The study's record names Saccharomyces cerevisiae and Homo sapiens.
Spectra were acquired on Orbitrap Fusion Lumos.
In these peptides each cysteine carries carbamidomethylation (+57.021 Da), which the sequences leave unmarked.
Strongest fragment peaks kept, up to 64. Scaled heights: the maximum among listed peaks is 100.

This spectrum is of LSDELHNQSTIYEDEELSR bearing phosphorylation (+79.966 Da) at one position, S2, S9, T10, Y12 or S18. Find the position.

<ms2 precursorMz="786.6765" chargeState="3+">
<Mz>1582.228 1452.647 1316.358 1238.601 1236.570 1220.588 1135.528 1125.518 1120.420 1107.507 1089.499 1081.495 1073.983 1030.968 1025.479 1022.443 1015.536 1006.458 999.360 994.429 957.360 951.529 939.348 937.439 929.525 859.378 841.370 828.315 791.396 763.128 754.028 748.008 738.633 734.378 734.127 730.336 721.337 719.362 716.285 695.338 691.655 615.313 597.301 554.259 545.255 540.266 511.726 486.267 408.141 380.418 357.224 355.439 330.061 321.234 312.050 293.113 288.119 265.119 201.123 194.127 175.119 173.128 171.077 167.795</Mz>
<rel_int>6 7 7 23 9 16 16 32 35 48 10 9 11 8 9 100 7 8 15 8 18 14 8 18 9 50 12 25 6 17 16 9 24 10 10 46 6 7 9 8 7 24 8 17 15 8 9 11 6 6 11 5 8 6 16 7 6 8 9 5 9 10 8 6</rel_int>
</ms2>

The modification is on S18: LSDELHNQSTIYEDEELS(+79.97)R. The observation of y6 at 828.315 and y7 at 957.360 is consistent with S18 and inconsistent with Y12. Modification at S18 explains y6 at 828.315, y8 at 1120.420 and b10 at 1125.518; modification at T10 does not. Judged by y6 at 828.315, y8 at 1120.420 and b10 at 1125.518, the fit is to S18 and not to S9.

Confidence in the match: 99%
What each peak is: {"a2": 173.128, "y1": 175.119, "b2": 201.123, "internal YE-CO": 265.119, "internal YE": 293.113, "y3-H3PO4": 357.224, "internal YED": 408.141, "y4-H3PO4": 486.267, "y8-H3PO4^2+": 511.726, "b5-H2O": 540.266, "b10-H2O^2+": 554.259, "y5-H3PO4": 615.313, "b6": 695.338, "y6-H3PO4": 730.336, "y6": 828.315, "y7-H3PO4": 859.378, "b8": 937.439, "y7-H2O": 939.348, "y7": 957.360, "b9-H2O": 1006.458, "y8-H3PO4": 1022.443, "y18-H3PO4^2+": 1073.983, "b10-H2O": 1107.507, "y8": 1120.420, "b10": 1125.518, "y9-H3PO4": 1135.528, "b11-H2O": 1220.588, "y10-H3PO4": 1236.570, "b11": 1238.601}